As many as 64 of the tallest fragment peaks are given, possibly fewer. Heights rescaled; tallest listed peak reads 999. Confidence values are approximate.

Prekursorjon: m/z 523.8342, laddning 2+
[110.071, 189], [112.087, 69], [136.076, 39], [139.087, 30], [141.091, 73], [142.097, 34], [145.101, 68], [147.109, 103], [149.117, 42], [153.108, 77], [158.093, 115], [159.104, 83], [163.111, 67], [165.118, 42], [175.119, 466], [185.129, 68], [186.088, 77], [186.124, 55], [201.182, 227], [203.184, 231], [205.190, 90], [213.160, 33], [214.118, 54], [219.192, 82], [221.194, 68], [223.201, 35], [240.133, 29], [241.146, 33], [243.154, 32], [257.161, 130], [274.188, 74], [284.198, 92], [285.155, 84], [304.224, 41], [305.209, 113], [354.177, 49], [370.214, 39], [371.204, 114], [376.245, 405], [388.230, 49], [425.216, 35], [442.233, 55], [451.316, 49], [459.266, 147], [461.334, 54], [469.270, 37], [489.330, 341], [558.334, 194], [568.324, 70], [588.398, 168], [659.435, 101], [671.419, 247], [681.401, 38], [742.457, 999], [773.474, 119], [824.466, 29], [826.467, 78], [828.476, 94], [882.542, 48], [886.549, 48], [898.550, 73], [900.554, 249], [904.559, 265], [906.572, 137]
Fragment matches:
175.119	y1 +R
274.188	y2 +V
388.230	y3 +N
459.266	y4 +A
558.334	y5 +V
671.419	y6 +L
376.245	b1 +[+304.2054]-A
489.330	b2 +L
588.398	b3 +V
659.435	b4 +A
773.474	b5 +N
158.093	y1-NH3
257.161	y2-NH3
371.204	y3-NH3
442.233	y4-NH3
461.334	a2
284.198	internal LVA
285.155	internal VAN
112.087	Imm-R-NH3
Best match: [+304.2054]-ALVANVR
Reliability: very high
Molecular formula: C39[13C]7H83N14[15N]O12; Calculated mass: 1045.6551 Da; Error: -1.2 ppm; Bonds covered: 6 of 6; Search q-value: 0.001; Protein match: Mevalonate kinase (MVK, A0A452FWF8); Species: Capra hircus; Order not fixed by the main ion series: none

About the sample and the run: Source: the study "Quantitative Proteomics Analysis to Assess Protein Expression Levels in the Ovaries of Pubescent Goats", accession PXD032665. This one is from Capra hircus. Conditions of this sample: strain: Anhui white goat; material: ovary; itraq mix: prepubertal and pubertal ovaries. The digest was prepared with trypsin. For these measurements the instrument was Q Exactive HF.